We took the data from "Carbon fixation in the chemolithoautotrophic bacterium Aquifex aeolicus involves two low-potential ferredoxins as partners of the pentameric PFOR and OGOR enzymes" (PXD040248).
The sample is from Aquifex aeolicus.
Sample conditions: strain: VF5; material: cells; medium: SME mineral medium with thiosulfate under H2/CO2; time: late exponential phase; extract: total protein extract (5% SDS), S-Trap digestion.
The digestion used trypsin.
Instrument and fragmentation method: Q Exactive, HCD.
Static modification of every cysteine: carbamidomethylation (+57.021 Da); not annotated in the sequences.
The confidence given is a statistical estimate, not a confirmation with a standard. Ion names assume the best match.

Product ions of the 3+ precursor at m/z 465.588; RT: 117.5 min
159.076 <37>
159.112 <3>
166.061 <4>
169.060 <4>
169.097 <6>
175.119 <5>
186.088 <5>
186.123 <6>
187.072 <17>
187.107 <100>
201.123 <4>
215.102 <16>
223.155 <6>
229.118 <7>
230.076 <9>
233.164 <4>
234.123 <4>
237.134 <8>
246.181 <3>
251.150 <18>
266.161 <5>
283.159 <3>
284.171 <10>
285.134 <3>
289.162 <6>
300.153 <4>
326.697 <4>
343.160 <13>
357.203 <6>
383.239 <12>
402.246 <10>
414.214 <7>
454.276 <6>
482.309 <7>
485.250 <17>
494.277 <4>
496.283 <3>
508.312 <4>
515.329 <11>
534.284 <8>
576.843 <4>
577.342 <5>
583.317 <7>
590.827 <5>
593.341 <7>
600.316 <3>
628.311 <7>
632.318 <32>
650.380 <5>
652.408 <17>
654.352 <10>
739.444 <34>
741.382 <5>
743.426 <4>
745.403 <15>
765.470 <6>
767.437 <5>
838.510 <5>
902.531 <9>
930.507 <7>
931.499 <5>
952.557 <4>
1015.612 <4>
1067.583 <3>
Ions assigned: y2 at 284.17 | y3 at 383.24 | y4 at 454.28 | y5 at 583.32 | y6 at 654.35 | y7 at 767.44 | y8 at 930.51 | y9^2 at 534.28 | y10^2 at 590.83 | b2 at 215.10 | b5 at 628.31 | b6 at 741.38 | y2-18 at 266.16 | y5-18^2 at 283.16 | a2 at 187.11 | a5 at 600.32 | int(EAV) at 300.15 | int(LHY) at 414.21 | int(HYIA) at 485.25
Suggested sequence: DVLHYIAEAVHK 90%
Calculated monoisotopic mass: 1393.7354 Da | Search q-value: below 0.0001 | Taxon: Aquifex aeolicus | Neutral mass: 1393.742 Da | Stretches of unproven order: D1-V2, H11-K12
Probably co-isolated: DAGQSVFHLHLHLIGGR, 4+, precursor 465.00. Ions: y1 at 175.12 | b2 at 187.07 | y3 at 289.16 | y4 at 402.25 | y5 at 515.33 | y7 at 765.47 | y8 at 902.53 | y9 at 1015.61